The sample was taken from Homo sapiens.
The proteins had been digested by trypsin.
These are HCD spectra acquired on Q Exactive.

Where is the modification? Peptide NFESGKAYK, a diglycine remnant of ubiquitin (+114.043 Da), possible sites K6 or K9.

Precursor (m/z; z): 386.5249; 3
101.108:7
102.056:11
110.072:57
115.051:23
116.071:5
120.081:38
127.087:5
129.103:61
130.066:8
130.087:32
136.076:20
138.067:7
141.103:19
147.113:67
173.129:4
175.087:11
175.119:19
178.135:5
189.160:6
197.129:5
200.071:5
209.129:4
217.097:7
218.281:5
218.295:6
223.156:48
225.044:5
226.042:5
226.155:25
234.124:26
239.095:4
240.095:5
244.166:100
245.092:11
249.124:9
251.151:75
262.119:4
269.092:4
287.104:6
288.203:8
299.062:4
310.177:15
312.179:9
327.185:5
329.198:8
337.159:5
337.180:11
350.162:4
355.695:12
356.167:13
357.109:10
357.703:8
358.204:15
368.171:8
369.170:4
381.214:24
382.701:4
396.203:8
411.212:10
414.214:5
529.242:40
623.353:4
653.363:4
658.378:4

The site is K6, and the peptide is written NFESGK[GG]AYK. On the basis of y1 at 147.113, y2 at 310.177 and y3 at 381.214, the site that fits is K6, not K9.

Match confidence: 0.99
Ion assignments: imm. K (101.108); imm. E (102.056); imm. F (120.081); y1-H2O (129.103); y1-NH3 (130.087); imm. Y (136.076); y1 (147.113); a2 (234.124); b2-NH3 (245.092); b2 (262.119); y2 (310.177); y4²⁺ (312.179); y3 (381.214); y4 (623.353)